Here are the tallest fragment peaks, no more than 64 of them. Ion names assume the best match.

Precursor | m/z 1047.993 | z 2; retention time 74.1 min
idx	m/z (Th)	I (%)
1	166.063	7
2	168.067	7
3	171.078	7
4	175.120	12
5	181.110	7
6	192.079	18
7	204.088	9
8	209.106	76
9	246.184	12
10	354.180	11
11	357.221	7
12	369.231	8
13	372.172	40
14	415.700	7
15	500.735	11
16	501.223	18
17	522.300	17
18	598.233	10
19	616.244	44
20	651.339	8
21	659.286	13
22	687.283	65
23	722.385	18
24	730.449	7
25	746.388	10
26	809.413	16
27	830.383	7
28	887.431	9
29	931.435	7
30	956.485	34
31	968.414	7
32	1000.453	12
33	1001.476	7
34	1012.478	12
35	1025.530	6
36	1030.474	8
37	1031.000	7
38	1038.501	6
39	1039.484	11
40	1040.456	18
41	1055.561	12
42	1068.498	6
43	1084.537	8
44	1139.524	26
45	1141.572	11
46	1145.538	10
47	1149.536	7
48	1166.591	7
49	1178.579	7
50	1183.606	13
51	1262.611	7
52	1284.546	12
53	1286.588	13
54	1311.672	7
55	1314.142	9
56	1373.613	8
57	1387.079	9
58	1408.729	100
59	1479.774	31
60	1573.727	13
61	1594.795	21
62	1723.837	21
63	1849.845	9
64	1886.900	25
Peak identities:
246.184	y2
522.300	y4
651.339	y5
722.385	y6
809.413	y7
956.485	y8
1055.561	y9
1183.606	y10
1311.672	y11
1408.729	y12
1479.774	y13
1594.795	y14
1723.837	y15
1886.900	y16
1012.478	y17++
209.106	b2
372.172	b3
616.244	b5
687.283	b6
1040.456	b9
1139.524	b10
1286.588	b11
1373.613	b12
1573.727	b14
1849.845	b16
357.221	y3-H2O
1166.591	y10-NH3
598.233	b5-H2O
181.110	a2
659.286	a6
1039.484	parent-NH3++
354.180	int(PQQ)
Top candidate: AHYEDAPQQVFSAEFEVK (confidence 99%)
Modified residues: none; Elemental formula: C95H135N23O31; Monoisotopic mass: 2093.9694 Da; Bonds covered: 15 of 17; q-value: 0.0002; Order taken from the database: F15-E16, V17-K18

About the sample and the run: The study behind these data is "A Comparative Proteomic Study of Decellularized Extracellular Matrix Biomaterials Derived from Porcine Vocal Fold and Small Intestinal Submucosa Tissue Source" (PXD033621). Taxonomy: Sus scrofa. Sample conditions: material: small intestinal submucosa; treatment: decellularized (commercial). enzyme=trypsin. Acquisition instrument: Orbitrap Fusion.